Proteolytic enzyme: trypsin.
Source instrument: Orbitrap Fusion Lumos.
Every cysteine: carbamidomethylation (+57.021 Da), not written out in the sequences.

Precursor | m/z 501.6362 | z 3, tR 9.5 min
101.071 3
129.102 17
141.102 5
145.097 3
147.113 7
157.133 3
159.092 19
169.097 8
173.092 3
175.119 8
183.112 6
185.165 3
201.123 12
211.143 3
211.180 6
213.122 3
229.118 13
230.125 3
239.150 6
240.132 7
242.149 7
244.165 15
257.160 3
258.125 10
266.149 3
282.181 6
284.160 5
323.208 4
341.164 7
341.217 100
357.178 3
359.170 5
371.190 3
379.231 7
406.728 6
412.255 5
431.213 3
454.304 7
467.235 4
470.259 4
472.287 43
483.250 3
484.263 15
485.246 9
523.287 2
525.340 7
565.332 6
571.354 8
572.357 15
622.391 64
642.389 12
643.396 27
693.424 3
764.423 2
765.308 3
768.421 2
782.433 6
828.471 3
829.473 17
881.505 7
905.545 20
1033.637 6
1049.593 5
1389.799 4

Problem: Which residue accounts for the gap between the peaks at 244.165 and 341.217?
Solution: The gap comes to 97.052. The residue that fits is proline (P), residue mass 97.053.

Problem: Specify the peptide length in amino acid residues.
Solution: Peptide length = 14 residues.

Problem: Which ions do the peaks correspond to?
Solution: {"101.071": "imm(Q)", "129.102": "y1-H2O", "141.102": "PA-CO internal", "147.113": "y1", "169.097": "PA internal", "201.123": "a2", "211.143": "IP internal", "229.118": "b2", "242.149": "LQ internal", "244.165": "y2", "257.160": "QK internal", "266.149": "PSV-H2O internal", "282.181": "PAI internal", "284.160": "PSV internal", "323.208": "y3-H2O", "341.217": "y3", "357.178": "DLQ internal", "379.231": "PAIP internal", "412.255": "KPSV internal", "454.304": "y4", "470.259": "b4", "525.340": "y5", "565.332": "PSVPAI internal", "622.391": "y6", "764.423": "b7-H2O", "782.433": "b7", "881.505": "b8", "905.545": "y9", "1033.637": "y10", "1049.593": "b10", "1389.799": "y13"}

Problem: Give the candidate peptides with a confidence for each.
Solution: LDLQKPSVPAIPPK
Match probability: 0.99